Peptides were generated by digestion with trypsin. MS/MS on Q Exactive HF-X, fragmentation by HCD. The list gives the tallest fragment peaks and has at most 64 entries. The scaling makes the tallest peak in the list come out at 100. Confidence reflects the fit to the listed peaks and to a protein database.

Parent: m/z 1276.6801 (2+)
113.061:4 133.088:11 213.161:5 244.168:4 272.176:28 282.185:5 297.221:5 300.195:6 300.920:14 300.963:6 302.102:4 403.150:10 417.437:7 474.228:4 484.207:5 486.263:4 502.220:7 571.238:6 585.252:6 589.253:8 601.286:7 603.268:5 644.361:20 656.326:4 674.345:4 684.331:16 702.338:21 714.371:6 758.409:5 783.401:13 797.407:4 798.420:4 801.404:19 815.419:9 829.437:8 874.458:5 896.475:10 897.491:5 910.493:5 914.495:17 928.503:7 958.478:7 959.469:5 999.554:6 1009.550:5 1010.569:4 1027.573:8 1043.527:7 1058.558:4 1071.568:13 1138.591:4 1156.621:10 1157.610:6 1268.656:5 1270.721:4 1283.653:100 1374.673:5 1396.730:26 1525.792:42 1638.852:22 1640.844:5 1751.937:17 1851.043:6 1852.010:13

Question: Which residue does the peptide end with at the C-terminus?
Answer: Arginine, written R.

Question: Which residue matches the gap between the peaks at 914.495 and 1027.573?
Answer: The spacing of 113.078 matches leucine or isoleucine (L/I), whose residue mass is 113.084.

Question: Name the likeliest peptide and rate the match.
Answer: VTDGESIVLIELPDIEANPFQPR
How sure: near certain

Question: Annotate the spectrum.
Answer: int IV 213.161; y2 272.176; int SIV-H2O 282.185; int SIV 300.195; int DGE 302.102; int TDGE 403.150; a5 474.228; b5-H2O 484.207; b5 502.220; b6-H2O 571.238; b6 589.253; y5 644.361; a7 674.345; b7-H2O 684.331; b7 702.338; y6 758.409; b8-H2O 783.401; b8 801.404; y7 829.437; b9-H2O 896.475; b9 914.495; y8 958.478; b10-H2O 1009.550; b10 1027.573; y9 1071.568; b11-H2O 1138.591; b11 1156.621; y11 1283.653; y12 1396.730; y13 1525.792; y14 1638.852; y15 1751.937; y16 1851.043

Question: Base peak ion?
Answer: That's y11 at m/z 1283.653, in other words the last 11 residues (PDIEANPFQPR), charge 1+.

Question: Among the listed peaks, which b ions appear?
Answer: b5, b6, b7, b8, b9, b10 and b11.